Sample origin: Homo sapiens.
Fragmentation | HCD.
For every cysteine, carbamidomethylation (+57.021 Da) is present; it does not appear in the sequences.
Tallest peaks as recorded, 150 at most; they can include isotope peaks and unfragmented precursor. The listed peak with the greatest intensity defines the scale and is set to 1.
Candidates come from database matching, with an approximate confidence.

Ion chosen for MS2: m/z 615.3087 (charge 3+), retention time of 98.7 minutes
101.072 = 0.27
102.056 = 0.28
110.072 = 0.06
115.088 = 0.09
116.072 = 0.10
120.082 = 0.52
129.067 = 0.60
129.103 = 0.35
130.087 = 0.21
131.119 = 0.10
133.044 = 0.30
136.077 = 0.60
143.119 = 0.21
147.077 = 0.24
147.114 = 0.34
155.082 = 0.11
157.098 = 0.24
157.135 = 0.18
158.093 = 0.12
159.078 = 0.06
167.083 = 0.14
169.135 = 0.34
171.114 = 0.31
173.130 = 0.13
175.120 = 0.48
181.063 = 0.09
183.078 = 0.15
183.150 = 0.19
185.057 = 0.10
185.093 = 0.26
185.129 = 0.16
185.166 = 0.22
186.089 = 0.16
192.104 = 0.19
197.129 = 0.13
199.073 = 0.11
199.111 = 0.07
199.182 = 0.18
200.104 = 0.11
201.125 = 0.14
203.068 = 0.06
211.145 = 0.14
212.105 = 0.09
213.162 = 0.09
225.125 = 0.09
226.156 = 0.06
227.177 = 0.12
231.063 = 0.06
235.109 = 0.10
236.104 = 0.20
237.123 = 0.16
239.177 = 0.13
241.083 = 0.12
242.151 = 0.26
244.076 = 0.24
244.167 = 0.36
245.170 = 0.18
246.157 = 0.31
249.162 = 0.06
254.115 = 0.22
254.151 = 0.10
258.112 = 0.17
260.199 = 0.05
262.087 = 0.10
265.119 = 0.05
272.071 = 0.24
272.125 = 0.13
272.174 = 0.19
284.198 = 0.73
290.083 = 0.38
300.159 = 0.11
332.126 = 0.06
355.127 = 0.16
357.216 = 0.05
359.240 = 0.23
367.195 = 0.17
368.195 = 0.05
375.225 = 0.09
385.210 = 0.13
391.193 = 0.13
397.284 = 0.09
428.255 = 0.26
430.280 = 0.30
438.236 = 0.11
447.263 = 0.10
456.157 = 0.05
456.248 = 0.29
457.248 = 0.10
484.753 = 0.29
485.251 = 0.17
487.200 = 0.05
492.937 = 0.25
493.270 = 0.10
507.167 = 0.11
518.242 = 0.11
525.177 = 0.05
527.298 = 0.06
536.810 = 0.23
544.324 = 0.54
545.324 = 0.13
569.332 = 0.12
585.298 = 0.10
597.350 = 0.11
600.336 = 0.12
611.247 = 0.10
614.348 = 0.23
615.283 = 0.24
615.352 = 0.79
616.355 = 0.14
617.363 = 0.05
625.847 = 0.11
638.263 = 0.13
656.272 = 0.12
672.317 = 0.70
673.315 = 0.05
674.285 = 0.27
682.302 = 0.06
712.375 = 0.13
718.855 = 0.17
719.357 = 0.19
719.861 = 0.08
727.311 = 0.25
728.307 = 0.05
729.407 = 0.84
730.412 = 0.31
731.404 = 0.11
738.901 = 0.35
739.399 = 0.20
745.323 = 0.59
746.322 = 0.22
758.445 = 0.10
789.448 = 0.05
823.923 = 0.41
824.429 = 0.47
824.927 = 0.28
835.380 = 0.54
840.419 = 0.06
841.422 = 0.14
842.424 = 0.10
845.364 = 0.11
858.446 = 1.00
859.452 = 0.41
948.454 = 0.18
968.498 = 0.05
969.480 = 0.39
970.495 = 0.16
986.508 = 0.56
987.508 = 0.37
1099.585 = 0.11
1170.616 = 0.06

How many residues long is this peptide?
Length: 17 residues.

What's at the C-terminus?
Residue: arginine (R).

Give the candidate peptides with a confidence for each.
Q[Deamidated]CPSSLAIQENANALAR
Estimated confidence: near certain

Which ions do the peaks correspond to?
175.12 = y1, 246.16 = y2, 359.24 = y3, 430.28 = y4, 544.32 = y5, 729.41 = y7, 858.45 = y8, 986.51 = y9, 1099.59 = y10, 1170.62 = y11, 290.08 = b2, 674.29 = b6, 745.32 = b7, 158.09 = y1-NH3, 527.30 = y5-NH3, 712.38 = y7-NH3, 841.42 = y8-NH3, 968.50 = y9-H2O, 969.48 = y9-NH3, 484.75 = y9-H2O^2, 272.07 = b2-H2O, 456.16 = b4-H2O, 656.27 = b6-H2O, 727.31 = b7-H2O, 102.06 = a1, 262.09 = a2, 254.12 = internal PSS-H2O, 272.13 = internal PSS, 385.21 = internal PSSL, 456.25 = internal PSSLA, 569.33 = internal PSSLAI, 101.07 = immonium Q, 133.04 = immonium C(cam), 457.25 = internal PSSLA iso1, 485.25 = y9-H2O^2 iso1, 545.32 = y5 iso1, 730.41 = y7 iso1, 746.32 = b7 iso1, 842.42 = y8-NH3 iso1, 859.45 = y8 iso1, 987.51 = y9 iso1

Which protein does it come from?
Fructose-bisphosphate aldolase B (ALDOB, P05062), residues 157 to 173.

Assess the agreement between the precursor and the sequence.
The m/z should be 615.3037 in theory, so the error is +8.0 ppm.

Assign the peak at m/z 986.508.
The m/z 986.508 peak is y9, meaning the last 9 residues (QENANALAR), charge 1+.